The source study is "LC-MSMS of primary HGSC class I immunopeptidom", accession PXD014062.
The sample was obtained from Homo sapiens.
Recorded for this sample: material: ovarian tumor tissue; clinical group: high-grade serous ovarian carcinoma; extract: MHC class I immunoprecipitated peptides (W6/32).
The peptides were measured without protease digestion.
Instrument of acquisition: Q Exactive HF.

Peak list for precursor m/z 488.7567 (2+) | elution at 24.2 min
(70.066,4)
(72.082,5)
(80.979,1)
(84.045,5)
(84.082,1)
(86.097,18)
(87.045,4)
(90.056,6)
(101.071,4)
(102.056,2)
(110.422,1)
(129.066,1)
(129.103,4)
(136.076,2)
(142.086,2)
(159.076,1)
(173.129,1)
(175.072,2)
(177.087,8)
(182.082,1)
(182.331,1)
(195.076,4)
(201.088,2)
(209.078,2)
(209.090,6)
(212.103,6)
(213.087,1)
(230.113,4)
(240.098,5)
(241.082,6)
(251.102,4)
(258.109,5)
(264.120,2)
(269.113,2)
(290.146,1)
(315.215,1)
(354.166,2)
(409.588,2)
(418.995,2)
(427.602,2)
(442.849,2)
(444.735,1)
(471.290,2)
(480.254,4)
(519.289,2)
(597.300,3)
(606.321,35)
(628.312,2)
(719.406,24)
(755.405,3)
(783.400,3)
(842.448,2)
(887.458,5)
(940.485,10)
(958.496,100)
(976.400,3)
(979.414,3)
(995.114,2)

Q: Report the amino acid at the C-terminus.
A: It is alanine (A).

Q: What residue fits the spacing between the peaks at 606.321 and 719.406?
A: They sit 113.085 apart, and that matches leucine or isoleucine (L/I) (residue mass 113.084).

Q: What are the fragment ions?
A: 90.056 is y1; 177.087 is y2; 264.120 is y3; 519.289 is y5; 606.321 is y6; 719.406 is y7; 258.109 is b2; 887.458 is b8; 159.076 is y2-18; 240.098 is b2-18; 241.082 is b2-17; 354.166 is b3-17; 597.300 is b5-17; 783.400 is b7-17; 101.071 is a1; 230.113 is a2; 175.072 is int SS; 72.082 is Imm-V; 84.045 is Imm-E-18; 86.097 is Imm-L/I; 102.056 is Imm-E

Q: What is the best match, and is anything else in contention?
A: QEISRVSSA
Confidence: 0.99

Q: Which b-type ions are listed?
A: b2 and b8.